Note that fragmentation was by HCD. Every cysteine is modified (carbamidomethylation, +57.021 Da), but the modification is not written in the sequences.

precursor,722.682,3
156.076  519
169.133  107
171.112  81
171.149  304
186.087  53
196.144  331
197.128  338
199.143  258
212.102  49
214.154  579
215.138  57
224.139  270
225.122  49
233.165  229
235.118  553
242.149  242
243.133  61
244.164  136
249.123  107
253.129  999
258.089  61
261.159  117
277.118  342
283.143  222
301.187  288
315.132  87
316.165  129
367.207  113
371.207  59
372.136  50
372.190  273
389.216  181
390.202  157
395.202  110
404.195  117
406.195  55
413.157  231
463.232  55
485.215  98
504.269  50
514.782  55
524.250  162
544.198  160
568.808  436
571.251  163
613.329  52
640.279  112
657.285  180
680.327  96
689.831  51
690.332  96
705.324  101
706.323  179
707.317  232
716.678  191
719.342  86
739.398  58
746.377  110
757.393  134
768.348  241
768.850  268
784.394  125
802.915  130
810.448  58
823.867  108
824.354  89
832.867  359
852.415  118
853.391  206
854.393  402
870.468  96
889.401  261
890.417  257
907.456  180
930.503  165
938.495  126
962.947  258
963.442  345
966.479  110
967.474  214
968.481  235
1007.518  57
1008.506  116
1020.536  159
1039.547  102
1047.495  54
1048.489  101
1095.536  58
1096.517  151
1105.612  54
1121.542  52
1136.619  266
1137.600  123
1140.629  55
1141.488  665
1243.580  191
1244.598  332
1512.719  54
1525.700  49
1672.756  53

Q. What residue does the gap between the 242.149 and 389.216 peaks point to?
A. The step is 147.067; phenylalanine (F) has residue mass 147.068 and matches it.

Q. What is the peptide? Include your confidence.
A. QLFLEGSLHPCNILMCPH (99%)

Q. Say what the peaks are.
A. y1 = 156.076, y2 = 253.129, y3 = 413.157, y4 = 544.198, y5 = 657.285, y9 = 1141.488, y9++ = 571.251, y13++ = 768.348, y14++ = 832.867, y15++ = 889.401, y16++ = 962.947, b2 = 242.149, b3 = 389.216, y2-H2O = 235.118, y14-H2O++ = 823.867, y14-NH3++ = 824.354, b2-H2O = 224.139, b2-NH3 = 225.122, b3-H2O = 371.207, b3-NH3 = 372.190, b5-H2O = 613.329, b7-H2O = 757.393, b8-H2O = 870.468, b9-H2O = 1007.518, b9-NH3 = 1008.506, b9-H2O++ = 504.269, b12-H2O++ = 689.831, b12-NH3++ = 690.332, b13-H2O++ = 746.377, b14-H2O++ = 802.915, a2 = 214.154, precursor-H2O+++ = 716.678, int(FLE) = 390.202, int(GSLH) = 395.202, int(PCNI) = 485.215, y13++ M+1 = 768.850, y16++ M+1 = 963.442

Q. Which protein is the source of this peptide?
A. Disco-interacting protein 2 homolog B (DIP2B, Q9P265), residues 919 to 936.